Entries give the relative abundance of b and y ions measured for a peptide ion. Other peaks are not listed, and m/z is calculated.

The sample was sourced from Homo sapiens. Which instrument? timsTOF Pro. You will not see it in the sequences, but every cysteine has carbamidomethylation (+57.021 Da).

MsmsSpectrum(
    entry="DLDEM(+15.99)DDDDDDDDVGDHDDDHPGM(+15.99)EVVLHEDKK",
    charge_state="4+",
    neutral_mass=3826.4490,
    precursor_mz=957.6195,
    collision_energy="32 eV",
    ions=[
    (344.145, 705, "b3"),
    (473.188, 1000, "b4"),
    (519.277, 377, "y4"),
    (620.223, 541, "b5"),
    (699.358, 672, "y12^2"),
    (735.250, 164, "b6"),
    (767.888, 623, "y13^2"),
    (850.277, 426, "b7"),
    (1080.331, 394, "b9")
]
)

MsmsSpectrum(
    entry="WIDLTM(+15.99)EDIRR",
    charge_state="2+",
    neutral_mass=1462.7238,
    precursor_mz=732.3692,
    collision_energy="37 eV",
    ions=[
    (300.171, 272, "b2"),
    (415.198, 160, "b3"),
    (444.304, 1000, "y3"),
    (528.282, 272, "b4"),
    (559.331, 380, "y4"),
    (629.329, 296, "b5"),
    (688.374, 310, "y5"),
    (776.365, 136, "b6"),
    (835.409, 146, "y6"),
    (936.457, 197, "y7"),
    (1020.434, 174, "b8"),
    (1164.568, 174, "y9"),
    (1289.620, 52, "b10")
]
)

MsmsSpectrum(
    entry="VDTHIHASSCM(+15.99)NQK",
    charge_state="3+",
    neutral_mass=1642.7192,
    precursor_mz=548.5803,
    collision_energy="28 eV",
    ions=[
    (215.103, 363, "b2"),
    (275.171, 381, "y2"),
    (352.180, 518, "b6^2"),
    (389.214, 250, "y3"),
    (392.160, 322, "y6^2"),
    (431.214, 625, "b8^2"),
    (453.209, 399, "b4"),
    (474.730, 303, "b9^2"),
    (536.250, 595, "y4"),
    (539.724, 298, "y9^2"),
    (554.746, 167, "b10^2"),
    (566.293, 292, "b5"),
    (596.266, 452, "y10^2"),
    (664.795, 405, "y11^2"),
    (685.285, 476, "b12^2"),
    (696.280, 375, "y5"),
    (703.352, 512, "b6"),
    (715.319, 256, "y12^2"),
    (772.833, 988, "y13^2"),
    (774.389, 322, "b7"),
    (783.312, 554, "y6"),
    (870.344, 1000, "y7"),
    (941.382, 363, "y8"),
    (1078.440, 470, "y9"),
    (1191.525, 149, "y10")
]
)

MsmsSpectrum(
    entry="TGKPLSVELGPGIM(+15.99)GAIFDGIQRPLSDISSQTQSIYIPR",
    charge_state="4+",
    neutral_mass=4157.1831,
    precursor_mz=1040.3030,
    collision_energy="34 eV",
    ions=[
    (272.172, 973, "y2"),
    (287.171, 170, "b3"),
    (385.256, 864, "y3"),
    (438.751, 395, "y7^2"),
    (489.274, 184, "y8^2"),
    (497.308, 163, "b5"),
    (548.319, 163, "y4"),
    (584.340, 224, "b6"),
    (596.820, 320, "y10^2"),
    (625.361, 524, "b13^2"),
    (640.336, 286, "y11^2"),
    (661.403, 463, "y5"),
    (683.409, 265, "b7"),
    (698.879, 1000, "b14^2"),
    (748.435, 340, "y6"),
    (762.908, 469, "b16^2"),
    (819.450, 333, "b17^2"),
    (876.494, 367, "y7"),
    (892.984, 401, "b18^2"),
    (925.535, 578, "b9"),
    (950.498, 361, "b19^2"),
    (977.541, 286, "y8"),
    (982.557, 320, "b10"),
    (1035.551, 442, "b21^2"),
    (1045.055, 469, "y18^2"),
    (1105.600, 286, "y9"),
    (1187.622, 340, "y21^2"),
    (1192.632, 150, "y10"),
    (1261.156, 204, "y22^2"),
    (1279.664, 177, "y11"),
    (1317.698, 190, "y23^2"),
    (1353.217, 143, "y24^2"),
    (1396.750, 218, "b14"),
    (1440.270, 388, "b28^2")
]
)

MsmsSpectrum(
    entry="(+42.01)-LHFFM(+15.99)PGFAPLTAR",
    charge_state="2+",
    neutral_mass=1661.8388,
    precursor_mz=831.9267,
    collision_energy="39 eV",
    ions=[
    (246.156, 296, "y2"),
    (293.161, 1000, "b2"),
    (347.204, 302, "y3"),
    (440.229, 457, "b3"),
    (460.288, 327, "y4"),
    (557.341, 586, "y5"),
    (587.298, 629, "b4"),
    (628.378, 661, "y6"),
    (734.333, 636, "b5"),
    (775.446, 321, "y7"),
    (831.386, 438, "b6"),
    (832.468, 346, "y8"),
    (929.520, 568, "y9"),
    (1035.476, 383, "b8"),
    (1076.556, 161, "y10"),
    (1106.513, 148, "b9"),
    (1223.624, 438, "y11"),
    (1370.693, 333, "y12"),
    (1417.697, 309, "b12")
]
)

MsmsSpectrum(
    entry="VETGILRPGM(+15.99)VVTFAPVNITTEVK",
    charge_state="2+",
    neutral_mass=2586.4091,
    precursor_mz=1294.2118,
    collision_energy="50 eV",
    ions=[
    (375.224, 323, "y3"),
    (387.187, 480, "b4"),
    (476.271, 1000, "y4"),
    (500.271, 299, "b5"),
    (577.319, 834, "y5"),
    (613.356, 457, "b6"),
    (690.403, 409, "y6"),
    (769.457, 472, "b7"),
    (804.446, 79, "y7"),
    (903.515, 87, "y8"),
    (1000.567, 268, "y9"),
    (1070.566, 346, "b10"),
    (1071.604, 472, "y10"),
    (1268.703, 362, "b12"),
    (1369.751, 165, "b13"),
    (1587.856, 236, "b15")
]
)

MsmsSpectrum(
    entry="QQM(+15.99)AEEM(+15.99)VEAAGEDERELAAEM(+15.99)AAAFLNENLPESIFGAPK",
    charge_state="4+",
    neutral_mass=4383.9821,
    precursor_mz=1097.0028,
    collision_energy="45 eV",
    ions=[
    (244.166, 424, "y2"),
    (257.124, 600, "b2"),
    (315.203, 527, "y3"),
    (372.224, 345, "y4"),
    (473.256, 1000, "y9^2"),
    (475.197, 515, "b4"),
    (519.293, 285, "y5"),
    (529.798, 643, "y10^2"),
    (604.240, 236, "b5"),
    (632.377, 582, "y6"),
    (651.340, 352, "y12^2"),
    (719.409, 151, "y7"),
    (733.282, 279, "b6"),
    (848.451, 327, "y8"),
    (880.318, 200, "b7"),
    (945.504, 545, "y9"),
    (979.386, 339, "b8"),
    (983.394, 515, "b17^2"),
    (1018.512, 412, "y19^2"),
    (1039.936, 339, "b18^2"),
    (1058.588, 297, "y10"),
    (1075.454, 497, "b19^2"),
    (1110.973, 345, "b20^2"),
    (1172.631, 127, "y11"),
    (1175.494, 327, "b21^2"),
    (1249.012, 164, "b22^2"),
    (1250.503, 273, "b11"),
    (1284.530, 61, "b23^2"),
    (1301.674, 151, "y12"),
    (1320.049, 424, "b24^2"),
    (1355.568, 67, "b25^2"),
    (1415.717, 273, "y13"),
    (1429.102, 133, "b26^2"),
    (1528.801, 273, "y14"),
    (1675.869, 303, "y15")
]
)

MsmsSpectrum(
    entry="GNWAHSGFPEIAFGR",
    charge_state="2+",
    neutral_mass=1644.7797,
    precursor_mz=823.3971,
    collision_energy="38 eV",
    ions=[
    (232.140, 313, "y2"),
    (358.151, 466, "b3"),
    (379.209, 112, "y3"),
    (429.188, 522, "b4"),
    (450.246, 120, "y4"),
    (563.330, 406, "y5"),
    (566.247, 996, "b5"),
    (653.279, 418, "b6"),
    (692.373, 161, "y6"),
    (710.300, 265, "b7"),
    (789.425, 1000, "y7"),
    (857.369, 354, "b8"),
    (936.494, 261, "y8"),
    (993.515, 390, "y9"),
    (1080.547, 281, "y10"),
    (1083.464, 177, "b10"),
    (1196.548, 48, "b11"),
    (1217.606, 92, "y11"),
    (1288.643, 161, "y12"),
    (1471.675, 52, "b14"),
    (1474.723, 48, "y13")
]
)

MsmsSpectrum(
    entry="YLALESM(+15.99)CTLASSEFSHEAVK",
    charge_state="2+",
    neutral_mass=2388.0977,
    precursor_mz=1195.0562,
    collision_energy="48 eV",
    ions=[
    (348.192, 944, "b3"),
    (446.261, 481, "y4"),
    (461.276, 1000, "b4"),
    (583.320, 926, "y5"),
    (590.318, 907, "b5"),
    (670.352, 1000, "y6"),
    (677.350, 944, "b6"),
    (817.420, 629, "y7"),
    (824.386, 463, "b7"),
    (984.417, 629, "b8"),
    (1033.495, 426, "y9"),
    (1120.527, 833, "y10"),
    (1191.564, 741, "y11"),
    (1304.648, 871, "y12")
]
)